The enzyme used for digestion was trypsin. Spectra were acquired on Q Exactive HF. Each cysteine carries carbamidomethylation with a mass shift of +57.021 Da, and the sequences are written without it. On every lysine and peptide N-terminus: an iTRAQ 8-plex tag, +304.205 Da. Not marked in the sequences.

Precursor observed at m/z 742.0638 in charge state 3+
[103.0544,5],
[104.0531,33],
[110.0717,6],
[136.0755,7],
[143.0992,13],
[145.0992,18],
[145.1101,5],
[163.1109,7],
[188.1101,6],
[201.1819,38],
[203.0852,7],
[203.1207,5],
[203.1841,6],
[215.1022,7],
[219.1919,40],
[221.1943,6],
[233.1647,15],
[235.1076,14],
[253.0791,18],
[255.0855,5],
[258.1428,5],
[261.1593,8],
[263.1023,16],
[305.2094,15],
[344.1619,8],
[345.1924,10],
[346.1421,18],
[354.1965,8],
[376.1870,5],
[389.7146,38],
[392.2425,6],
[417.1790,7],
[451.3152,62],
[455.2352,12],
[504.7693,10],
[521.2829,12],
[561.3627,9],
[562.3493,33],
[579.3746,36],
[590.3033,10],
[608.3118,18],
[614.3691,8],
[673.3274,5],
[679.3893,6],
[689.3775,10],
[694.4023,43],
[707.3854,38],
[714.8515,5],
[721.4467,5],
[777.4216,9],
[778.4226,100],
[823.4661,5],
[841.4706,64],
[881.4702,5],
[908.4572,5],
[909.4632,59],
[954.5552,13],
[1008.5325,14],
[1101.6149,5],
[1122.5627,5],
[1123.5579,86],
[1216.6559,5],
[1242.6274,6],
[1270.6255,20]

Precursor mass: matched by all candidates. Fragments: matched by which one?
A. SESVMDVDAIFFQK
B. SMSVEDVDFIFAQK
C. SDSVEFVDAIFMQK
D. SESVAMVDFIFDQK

Result: D, SESVAMVDFIFDQK.

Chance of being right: 0.99
Labelled peaks: {"y1 +K": 451.3152, "y2 +Q": 579.3746, "y3 +D": 694.4023, "y4 +F": 841.4706, "y5 +I": 954.5552, "y6 +F": 1101.6149, "y7 +D": 1216.6559, "b1 +S": 392.2425, "b2 +E": 521.2829, "b3 +S": 608.3118, "b4 +V": 707.3854, "b5 +A": 778.4226, "b6 +M": 909.4632, "b7 +V": 1008.5325, "b8 +D": 1123.5579, "b9 +F": 1270.6255, "y2-H2O": 561.3627, "y2-NH3": 562.3493, "y4-H2O": 823.4661, "y13-NH3(2+)": 908.4572, "b3-H2O": 590.3033, "b4-H2O": 689.3775, "a4": 679.3893, "a6": 881.4702, "a9": 1242.6274, "int AM": 203.0852, "int VD": 215.1022, "int FI-CO": 233.1647, "int DF-CO": 235.1076, "int SVA": 258.1428, "int FI": 261.1593, "int DF": 263.1023, "int MVD": 346.1421, "int DFI": 376.1870, "int AMVD": 417.1790, "M immonium": 104.0531, "whole tag": 305.2094}